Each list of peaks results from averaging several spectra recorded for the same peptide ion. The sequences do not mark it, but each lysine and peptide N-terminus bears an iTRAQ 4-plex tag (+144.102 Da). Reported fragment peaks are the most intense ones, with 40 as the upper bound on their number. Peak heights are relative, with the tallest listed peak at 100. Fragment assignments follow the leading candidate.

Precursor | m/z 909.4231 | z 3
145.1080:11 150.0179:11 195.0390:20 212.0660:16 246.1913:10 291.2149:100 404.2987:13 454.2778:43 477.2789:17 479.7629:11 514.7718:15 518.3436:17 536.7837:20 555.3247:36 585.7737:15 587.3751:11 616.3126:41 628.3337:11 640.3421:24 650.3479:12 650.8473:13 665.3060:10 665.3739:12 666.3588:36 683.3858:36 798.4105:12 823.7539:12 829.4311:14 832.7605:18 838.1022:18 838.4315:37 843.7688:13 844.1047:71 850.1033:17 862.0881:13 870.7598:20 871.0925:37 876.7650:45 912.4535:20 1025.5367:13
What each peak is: y1 +K = 291.2149, y2 +Y = 454.2778, y3 +T = 555.3247, y4 +Q = 683.3858, y5 +D = 798.4105, y6 +N = 912.4535, y7 +L = 1025.5367, y9(2+) +HS(ph) = 665.3060, b7(2+) = 585.7737, y4-18 = 665.3739, y4-17 = 666.3588, y9-98(2+) = 616.3126, b3-98 = 587.3751, b6-98(2+) = 479.7629, b7-98(2+) = 536.7837, b9-98(2+) = 650.3479, precursor-98(3+) = 876.7650, tag ion = 145.1080, b9-98(2+) isotope = 650.8473
Peptide: KTS(ph)QNENINHS(ph)LNDQTYK
Posterior probability: 0.85
Other contenders: KT(ph)SQNENINHS(ph)LNDQTYK (confidence 0.15)
Same sequence; the site is what is uncertain.
Elemental formula: C100[13C]9H178N31[15N]3O43P2; Calculated monoisotopic mass: 2725.2475 Da; Intensity explained: 54%; Backbone bonds with an ion: 9 of 17

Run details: Species: Plasmodium falciparum. Precursors were fragmented using HCD.